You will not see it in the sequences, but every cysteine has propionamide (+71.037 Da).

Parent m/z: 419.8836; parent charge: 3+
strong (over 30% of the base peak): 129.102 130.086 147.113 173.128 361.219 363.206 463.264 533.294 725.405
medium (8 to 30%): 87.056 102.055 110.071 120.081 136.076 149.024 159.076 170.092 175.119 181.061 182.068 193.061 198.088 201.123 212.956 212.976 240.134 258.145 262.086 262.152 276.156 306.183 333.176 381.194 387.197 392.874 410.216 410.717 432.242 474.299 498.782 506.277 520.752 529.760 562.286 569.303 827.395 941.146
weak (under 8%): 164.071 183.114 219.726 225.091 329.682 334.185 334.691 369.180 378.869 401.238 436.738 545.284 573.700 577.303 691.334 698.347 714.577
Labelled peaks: [(175.119, "y1"), (262.152, "y2"), (361.219, "y3"), (474.299, "y4"), (306.183, "y5^2"), (725.405, "y7"), (363.206, "y7^2"), (463.264, "y9^2"), (498.782, "y10^2"), (262.086, "b2"), (198.088, "b2-CH4SO"), (87.056, "a1"), (240.134, "internal SLG-H2O"), (258.145, "internal SLG"), (110.071, "immonium H")]
Candidate peptides:
* NM(+15.99)ASLGGHIVSR - almost certain, 99%
PTMs: oxidation on M2; Precursor mass error: -0.5 ppm; Intensity explained: 31%; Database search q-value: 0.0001; Observed mass: 1256.629 Da; Order not fixed by the main ion series: N1-M2, S4-L5

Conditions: The biological source of the sample is Bos taurus. The sample: strain: German Holstein; material: kidney cortex and medulla; medium: total mixed ration, 15% crude protein. Proteolytic enzyme: trypsin. Acquired on Q Exactive HF.